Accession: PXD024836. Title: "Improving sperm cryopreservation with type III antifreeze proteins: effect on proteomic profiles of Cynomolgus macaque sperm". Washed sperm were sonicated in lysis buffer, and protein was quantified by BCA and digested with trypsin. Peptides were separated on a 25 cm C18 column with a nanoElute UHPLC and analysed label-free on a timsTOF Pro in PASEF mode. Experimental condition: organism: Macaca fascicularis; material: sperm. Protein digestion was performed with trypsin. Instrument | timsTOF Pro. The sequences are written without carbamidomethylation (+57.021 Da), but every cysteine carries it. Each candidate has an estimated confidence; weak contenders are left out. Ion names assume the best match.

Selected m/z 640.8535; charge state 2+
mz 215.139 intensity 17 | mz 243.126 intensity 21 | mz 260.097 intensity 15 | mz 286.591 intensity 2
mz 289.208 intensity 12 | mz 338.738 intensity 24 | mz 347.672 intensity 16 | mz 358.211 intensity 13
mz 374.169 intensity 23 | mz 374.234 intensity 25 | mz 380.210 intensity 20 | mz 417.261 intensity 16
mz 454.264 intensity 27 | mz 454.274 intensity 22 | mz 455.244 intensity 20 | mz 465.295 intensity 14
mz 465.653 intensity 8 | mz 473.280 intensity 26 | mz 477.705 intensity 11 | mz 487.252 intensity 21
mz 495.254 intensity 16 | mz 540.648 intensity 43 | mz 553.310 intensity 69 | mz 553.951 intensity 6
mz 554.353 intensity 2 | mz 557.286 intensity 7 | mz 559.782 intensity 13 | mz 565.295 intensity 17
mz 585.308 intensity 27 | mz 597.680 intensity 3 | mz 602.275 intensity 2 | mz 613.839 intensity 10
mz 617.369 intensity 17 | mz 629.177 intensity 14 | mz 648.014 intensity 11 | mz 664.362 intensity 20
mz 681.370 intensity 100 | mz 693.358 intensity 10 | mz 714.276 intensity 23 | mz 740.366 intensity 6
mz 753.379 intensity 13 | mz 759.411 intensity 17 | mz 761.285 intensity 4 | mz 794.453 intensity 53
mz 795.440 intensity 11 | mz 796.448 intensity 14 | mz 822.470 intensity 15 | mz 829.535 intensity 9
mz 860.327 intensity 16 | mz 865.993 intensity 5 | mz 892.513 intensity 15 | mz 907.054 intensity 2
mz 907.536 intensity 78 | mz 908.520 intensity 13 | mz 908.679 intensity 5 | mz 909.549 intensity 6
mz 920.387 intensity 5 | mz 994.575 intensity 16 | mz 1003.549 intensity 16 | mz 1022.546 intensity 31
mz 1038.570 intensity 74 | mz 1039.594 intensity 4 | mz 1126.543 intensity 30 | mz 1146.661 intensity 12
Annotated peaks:
681.37 y5
907.54 y7
1038.57 y8
553.31 y4
794.45 y6
374.17 b3
454.27 y7^2+
487.25 b4
215.14 a2
358.21 internal MLL
Best candidate: LEMLLQHQIR - 99%
Intensity explained: 38%
Termini: one end was not made by the enzyme
Residues the ladder does not order: L1-E2, H7-R10